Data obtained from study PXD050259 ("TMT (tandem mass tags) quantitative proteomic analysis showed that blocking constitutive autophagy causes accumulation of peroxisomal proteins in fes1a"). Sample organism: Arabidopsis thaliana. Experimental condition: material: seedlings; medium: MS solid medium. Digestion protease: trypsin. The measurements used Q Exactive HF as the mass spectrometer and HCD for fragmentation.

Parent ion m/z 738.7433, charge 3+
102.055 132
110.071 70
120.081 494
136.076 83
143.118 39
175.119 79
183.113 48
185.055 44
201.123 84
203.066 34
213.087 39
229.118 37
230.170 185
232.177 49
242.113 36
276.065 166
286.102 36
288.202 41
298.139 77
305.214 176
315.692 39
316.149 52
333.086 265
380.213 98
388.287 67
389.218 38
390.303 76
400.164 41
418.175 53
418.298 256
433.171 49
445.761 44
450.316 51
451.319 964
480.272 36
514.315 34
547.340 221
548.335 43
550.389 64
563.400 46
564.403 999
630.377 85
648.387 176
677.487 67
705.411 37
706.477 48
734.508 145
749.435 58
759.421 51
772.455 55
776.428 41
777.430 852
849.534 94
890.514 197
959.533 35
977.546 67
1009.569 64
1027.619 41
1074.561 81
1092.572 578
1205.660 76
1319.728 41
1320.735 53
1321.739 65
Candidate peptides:
1. [TMTpro]-IETELSDIC[Carbamidomethyl]DGILK[TMTpro] - very strong, 99%
Modifications: a TMTpro tag on the N-terminus, carbamidomethylation on C9 and a TMTpro tag on K14
Calculated mass: 2213.2110 Da
Mass error: -1.3 ppm
Explained intensity: 74%
Backbone bonds with an ion: 13 of 13
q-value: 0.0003
Precursor neutral mass: 2213.208 Da
Residues the ladder does not order: none
Marked peaks: 451.319 y1; 564.403 y2; 677.487 y3; 734.508 y4; 849.534 y5; 1009.569 y6; 418.298 b1; 547.340 b2; 648.387 b3; 777.430 b4; 890.514 b5; 977.546 b6; 1092.572 b7; 1205.660 b8; 630.377 b3-H2O; 759.421 b4-H2O; 959.533 b6-H2O; 1074.561 b7-H2O; 390.303 a1; 749.435 a4; 183.113 int(LS-H2O); 185.055 int(SD-H2O); 201.123 int(LS); 203.066 int(SD); 229.118 int(DI); 276.065 int(C[Carbamidomethyl]D); 298.139 int(LSD-H2O); 316.149 int(LSD); 333.086 int(C[Carbamidomethyl]DG); 102.055 E immonium; 305.214 whole tag